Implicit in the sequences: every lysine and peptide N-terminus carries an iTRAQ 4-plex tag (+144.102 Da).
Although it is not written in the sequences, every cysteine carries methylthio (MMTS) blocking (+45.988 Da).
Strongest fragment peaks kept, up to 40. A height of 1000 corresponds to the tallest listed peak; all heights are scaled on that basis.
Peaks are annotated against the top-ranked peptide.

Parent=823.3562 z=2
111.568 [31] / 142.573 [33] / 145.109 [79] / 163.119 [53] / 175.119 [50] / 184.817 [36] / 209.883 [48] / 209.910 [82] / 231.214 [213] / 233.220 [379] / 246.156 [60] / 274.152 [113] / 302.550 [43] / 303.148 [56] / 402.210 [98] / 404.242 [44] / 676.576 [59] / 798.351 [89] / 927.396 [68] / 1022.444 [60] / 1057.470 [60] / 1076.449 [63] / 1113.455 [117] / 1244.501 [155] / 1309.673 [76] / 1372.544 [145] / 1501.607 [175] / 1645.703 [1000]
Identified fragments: 175.119 y1 +R, 798.351 y7, 927.396 y8 +E, 1113.455 y10 +GE, 1244.501 y11 +M, 1372.544 y12 +Q, 274.152 b1 +E, 402.210 b2 +Q, 246.156 a1, 1645.703 parent, 145.109 cleaved tag
Proposed sequence: EQMGEEGYSQMGR
Confidence: 99%
Also possible: n/a
Chemical formula: C63[13C]3H104N19[15N]O25S2
Monoisotopic mass: 1644.6994 Da
Mass error: -0.9 ppm
Share of listed intensity explained: 57%
Protein match: Em protein (EM, P04568)
Protein's organism: Triticum aestivum
Observed mass: 1644.698 Da
Residues whose order the peaks leave open: G4-E5, G7-G12

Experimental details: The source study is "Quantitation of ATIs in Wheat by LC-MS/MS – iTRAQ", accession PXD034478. Species listed for the study: Triticum aestivum and Triticum turgidum subsp. durum. The digest was prepared with trypsin. For these measurements the instrument was Q Exactive HF.